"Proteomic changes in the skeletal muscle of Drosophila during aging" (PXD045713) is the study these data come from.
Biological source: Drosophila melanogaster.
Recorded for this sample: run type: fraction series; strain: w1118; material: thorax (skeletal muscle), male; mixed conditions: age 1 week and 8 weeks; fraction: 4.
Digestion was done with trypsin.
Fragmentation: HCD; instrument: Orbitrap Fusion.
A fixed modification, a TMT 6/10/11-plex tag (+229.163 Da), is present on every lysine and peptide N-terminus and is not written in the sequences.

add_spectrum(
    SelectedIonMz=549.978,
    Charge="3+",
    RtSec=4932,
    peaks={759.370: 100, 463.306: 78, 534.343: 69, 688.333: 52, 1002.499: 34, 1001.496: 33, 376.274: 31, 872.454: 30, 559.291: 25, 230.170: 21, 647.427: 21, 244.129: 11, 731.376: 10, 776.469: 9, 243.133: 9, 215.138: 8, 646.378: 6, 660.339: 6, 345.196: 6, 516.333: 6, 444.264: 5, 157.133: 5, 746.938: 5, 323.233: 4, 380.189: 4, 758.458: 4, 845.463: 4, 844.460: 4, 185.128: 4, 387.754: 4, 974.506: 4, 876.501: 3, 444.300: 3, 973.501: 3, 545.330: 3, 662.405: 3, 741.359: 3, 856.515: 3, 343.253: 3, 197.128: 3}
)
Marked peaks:
ion	m/z
b5	759.370
y2	463.306
y3	534.343
b4	688.333
b7 iso1	1002.499
b7	1001.496
y1	376.274
b6	872.454
b3	559.291
intact tag	230.170
y4	647.427
a5	731.376
y5	776.469
internal-LE	243.133
internal-LE-CO	215.138
a4	660.339
b1	345.196
y3-H2O	516.333
b2	444.264
internal-AL-CO	157.133
y5-H2O	758.458
a6 iso1	845.463
a6	844.460
internal-AL	185.128
a7 iso1	974.506
a7	973.501
b5-H2O	741.359
Top candidate: DVDEALELASK - firm
Chemical formula: C66[13C]8H124N14[15N]2O25
Cleavages seen: 10 of 10
Precursor neutral mass: 1646.912 Da
Stretches of unproven order: none